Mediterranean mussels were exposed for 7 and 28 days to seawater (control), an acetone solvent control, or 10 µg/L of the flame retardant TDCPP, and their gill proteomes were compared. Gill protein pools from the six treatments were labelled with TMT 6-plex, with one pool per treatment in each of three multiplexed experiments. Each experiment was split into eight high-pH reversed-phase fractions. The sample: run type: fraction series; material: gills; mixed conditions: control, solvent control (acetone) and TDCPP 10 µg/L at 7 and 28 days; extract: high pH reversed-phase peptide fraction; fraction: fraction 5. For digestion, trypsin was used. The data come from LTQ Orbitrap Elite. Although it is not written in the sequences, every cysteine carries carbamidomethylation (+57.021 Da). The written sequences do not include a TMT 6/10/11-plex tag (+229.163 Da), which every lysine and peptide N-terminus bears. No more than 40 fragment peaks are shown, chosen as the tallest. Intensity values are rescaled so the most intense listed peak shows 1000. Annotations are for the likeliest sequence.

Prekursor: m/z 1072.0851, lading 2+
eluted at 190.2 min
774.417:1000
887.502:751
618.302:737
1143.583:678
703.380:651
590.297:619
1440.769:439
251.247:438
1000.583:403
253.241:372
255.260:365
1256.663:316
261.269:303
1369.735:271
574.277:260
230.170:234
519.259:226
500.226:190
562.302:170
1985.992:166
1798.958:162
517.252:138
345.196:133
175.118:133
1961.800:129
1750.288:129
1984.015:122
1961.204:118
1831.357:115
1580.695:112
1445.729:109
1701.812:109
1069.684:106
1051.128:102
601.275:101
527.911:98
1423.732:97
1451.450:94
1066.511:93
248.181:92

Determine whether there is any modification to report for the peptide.
No modification to report.

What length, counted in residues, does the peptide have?
18 residues in total.

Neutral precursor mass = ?
Subtract 1.00728 from the m/z and multiply the result by 2: 2142.156 Da.

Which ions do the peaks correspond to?
175.118 = y1 +R, 517.252 = y4 +PMN, 618.302 = y5 +T, 1143.583 = y10, 1256.663 = y11 +L, 1369.735 = y12 +I, 1798.958 = y17, 345.196 = b1 +D, 519.259 = b3 +SS, 590.297 = b4 +A, 703.380 = b5 +L, 774.417 = b6 +A, 887.502 = b7 +I, 1000.583 = b8 +L, 500.226 = y4-NH3, 601.275 = y5-NH3, 562.302 = a4, 230.170 = tag ion

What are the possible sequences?
DSSALAILPVTLDTPMNR [firm, 99%]

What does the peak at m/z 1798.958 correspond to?
m/z 1798.958 is labelled y17, which refers to the last 17 residues (SSALAILPVTLDTPMNR), charge 1+.

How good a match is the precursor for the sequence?
The error is 0.0 ppm relative to the theoretical m/z of 1072.0851.